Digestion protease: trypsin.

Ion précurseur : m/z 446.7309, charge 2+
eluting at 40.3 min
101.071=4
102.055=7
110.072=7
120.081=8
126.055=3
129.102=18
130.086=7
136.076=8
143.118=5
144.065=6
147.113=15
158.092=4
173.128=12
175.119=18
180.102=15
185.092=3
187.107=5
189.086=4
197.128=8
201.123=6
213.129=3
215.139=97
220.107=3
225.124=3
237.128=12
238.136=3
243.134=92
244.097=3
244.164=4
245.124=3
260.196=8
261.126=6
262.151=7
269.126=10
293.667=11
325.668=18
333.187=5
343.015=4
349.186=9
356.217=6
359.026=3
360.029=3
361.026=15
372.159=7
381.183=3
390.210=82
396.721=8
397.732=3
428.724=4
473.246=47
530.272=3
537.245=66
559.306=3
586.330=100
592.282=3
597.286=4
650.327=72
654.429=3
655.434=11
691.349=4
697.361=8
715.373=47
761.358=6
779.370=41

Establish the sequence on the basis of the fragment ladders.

In neutral form, the 2+ precursor at m/z 446.7309 has a mass of 891.447 Da.

The y ladder begins at 19.018 (water plus a proton) and is read from the C-terminus:
y1 175.119: +156.101 = R
y2 262.151: +87.032 = S
y3 333.187: +71.036 = A
y4 390.210: +57.023 = G
y5 537.245: +147.035 = M(+15.99)
y6 650.327: +113.082 = L/I
y7 779.370: +129.043 = E
MH+ exceeds the last y ion by 113.08, corresponding to L/I

b ions, from the N-terminus, starting at a proton (1.007):
b2 243.134: +242.127 = possibly E + L/I, or K + N
b3 356.217: +113.083 = L/I

The spectrum is assigned to IEIM(ox)GASR, calculated mass 891.448 Da. Caveat: nothing in these steps tells L from I.

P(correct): 99%
Ion assignments: {"imm(E)": 102.055, "y1-NH3": 158.092, "y1": 175.119, "a2": 215.139, "b2-H2O": 225.124, "y5-CH4SO^2": 237.128, "b2": 243.134, "y2-NH3": 245.124, "int(IM(ox))": 261.126, "y2": 262.151, "y5^2": 269.126, "y6-CH4SO^2": 293.667, "y6^2": 325.668, "y3": 333.187, "b3": 356.217, "y7-H2O^2": 381.183, "y4": 390.210, "y5-CH4SO": 473.246, "y5": 537.245, "y6-CH4SO": 586.330, "y6": 650.327, "y7-CH4SO": 715.373, "y7-H2O": 761.358, "y7": 779.370}